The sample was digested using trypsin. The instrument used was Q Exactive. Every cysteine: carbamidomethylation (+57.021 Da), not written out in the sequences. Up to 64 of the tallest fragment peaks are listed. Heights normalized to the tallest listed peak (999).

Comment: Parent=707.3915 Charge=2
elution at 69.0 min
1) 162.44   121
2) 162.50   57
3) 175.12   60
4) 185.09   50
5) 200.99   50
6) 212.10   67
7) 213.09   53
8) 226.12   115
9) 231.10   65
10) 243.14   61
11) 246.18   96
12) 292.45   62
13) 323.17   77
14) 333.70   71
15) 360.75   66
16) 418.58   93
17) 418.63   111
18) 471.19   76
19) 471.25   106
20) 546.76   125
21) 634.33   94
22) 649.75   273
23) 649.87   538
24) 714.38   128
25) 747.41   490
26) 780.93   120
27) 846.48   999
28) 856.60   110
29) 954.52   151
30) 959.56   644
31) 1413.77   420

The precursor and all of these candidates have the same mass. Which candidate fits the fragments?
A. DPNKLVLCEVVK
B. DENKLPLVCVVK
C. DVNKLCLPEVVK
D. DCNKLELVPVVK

Option A. b and y ion matches: 7 for A, 3 for B, 3 for C and 3 for D.

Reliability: 0.90
Not ruled out: DPNKLVLCDVLK - 0.05
Assigned peaks (best match): 246.18 (y2+), 634.33 (y5+), 747.41 (y6+), 846.48 (y7+), 959.56 (y8+), 649.87 (y11++), 213.09 (b2+), 185.09 (a2+), 212.10 (internal-PN)